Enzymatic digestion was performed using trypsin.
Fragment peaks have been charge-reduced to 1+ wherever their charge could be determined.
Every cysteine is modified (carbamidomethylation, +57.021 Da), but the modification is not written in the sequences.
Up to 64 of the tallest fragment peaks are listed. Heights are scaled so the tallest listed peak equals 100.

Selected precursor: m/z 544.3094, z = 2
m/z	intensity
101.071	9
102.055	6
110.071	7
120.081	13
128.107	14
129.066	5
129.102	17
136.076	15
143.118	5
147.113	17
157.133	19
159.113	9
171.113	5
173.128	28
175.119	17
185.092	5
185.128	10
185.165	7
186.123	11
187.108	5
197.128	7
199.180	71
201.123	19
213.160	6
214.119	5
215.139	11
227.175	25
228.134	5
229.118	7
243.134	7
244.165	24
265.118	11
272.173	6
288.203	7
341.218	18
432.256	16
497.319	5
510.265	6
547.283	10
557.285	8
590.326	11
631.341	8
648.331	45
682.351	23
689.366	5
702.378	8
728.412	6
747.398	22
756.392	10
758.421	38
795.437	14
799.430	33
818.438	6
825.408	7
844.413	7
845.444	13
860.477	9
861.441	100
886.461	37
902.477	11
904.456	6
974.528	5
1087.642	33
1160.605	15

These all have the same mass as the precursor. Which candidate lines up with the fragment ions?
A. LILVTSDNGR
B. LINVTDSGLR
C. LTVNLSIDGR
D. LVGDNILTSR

The peptide is LINVTDSGLR (B). Matched ions (b and y): 4 for A, 10 for B, 4 for C and 4 for D.

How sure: almost certain, 99%
Peak assignments:
175.119  y1+
288.203  y2+
432.256  y4+
547.283  y5+
648.331  y6+
747.398  y7+
861.441  y8+
974.528  y9+
227.175  b2+
341.218  b3+
844.413  y8-NH3+
199.180  a2+